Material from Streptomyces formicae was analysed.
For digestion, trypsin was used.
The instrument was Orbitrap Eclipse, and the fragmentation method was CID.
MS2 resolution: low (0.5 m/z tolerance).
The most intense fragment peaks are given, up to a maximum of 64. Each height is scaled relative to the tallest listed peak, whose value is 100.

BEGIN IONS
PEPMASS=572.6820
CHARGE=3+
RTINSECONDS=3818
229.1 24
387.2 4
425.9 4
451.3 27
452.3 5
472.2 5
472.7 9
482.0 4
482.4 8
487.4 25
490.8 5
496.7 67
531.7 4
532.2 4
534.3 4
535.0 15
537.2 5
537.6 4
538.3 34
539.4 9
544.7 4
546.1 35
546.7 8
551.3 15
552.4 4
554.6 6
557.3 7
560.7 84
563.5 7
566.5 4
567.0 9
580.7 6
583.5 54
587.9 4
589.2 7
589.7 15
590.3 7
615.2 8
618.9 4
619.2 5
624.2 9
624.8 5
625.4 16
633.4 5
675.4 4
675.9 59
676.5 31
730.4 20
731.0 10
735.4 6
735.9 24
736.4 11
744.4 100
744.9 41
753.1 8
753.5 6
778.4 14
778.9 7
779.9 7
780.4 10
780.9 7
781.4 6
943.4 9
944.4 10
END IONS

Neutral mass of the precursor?
Result 1715.024 Da; calc: (m/z − 1.00728) × 3.

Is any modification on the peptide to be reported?
Yes. To report: a TMTpro tag on the N-terminus and a TMTpro tag on K1.

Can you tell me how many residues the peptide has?
Peptide length = 10 residues.

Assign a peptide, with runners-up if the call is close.
[TMTpro]-K[TMTpro]ILSDANHPL
Certainty: 0.95

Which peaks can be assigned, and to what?
mz,ion
229.1,y2+
496.7,b8+++
551.3,y5+
552.4,y5+ 13C
567.0,prec-H2O+++
583.5,b5++
618.9,b6++
675.9,b7++
735.9,b8-NH3++ or b8-H2O++
744.4,b8++
753.5,y7+

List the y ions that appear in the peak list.
y2, y5 and y7.

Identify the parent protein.
Succinate--CoA ligase [ADP-forming] subunit beta (sucC, A0A291QEH8), residues 362 to 371.

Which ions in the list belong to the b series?
b5, b6, b7 and b8.